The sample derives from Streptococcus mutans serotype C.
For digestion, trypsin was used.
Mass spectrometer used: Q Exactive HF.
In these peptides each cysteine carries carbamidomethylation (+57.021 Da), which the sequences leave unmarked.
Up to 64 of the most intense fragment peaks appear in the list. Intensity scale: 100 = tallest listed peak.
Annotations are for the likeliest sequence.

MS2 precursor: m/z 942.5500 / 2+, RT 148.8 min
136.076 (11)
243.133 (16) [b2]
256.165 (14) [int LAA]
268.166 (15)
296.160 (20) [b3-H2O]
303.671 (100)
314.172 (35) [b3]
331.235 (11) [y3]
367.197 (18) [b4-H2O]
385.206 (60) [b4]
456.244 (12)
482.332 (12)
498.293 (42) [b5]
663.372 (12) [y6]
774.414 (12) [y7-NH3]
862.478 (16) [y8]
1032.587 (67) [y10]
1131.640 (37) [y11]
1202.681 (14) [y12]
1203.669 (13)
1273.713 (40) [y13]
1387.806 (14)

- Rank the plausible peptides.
  ELAAIIAAVGLAQNFAALK
How sure: firm

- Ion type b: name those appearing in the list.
  b2, b3, b4 and b5.

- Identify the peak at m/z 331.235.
  m/z 331.235: y3, the last 3 residues (ALK), charge 1+.

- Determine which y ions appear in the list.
  y3, y6, y8, y10, y11, y12 and y13.

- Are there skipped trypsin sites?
  No site was missed.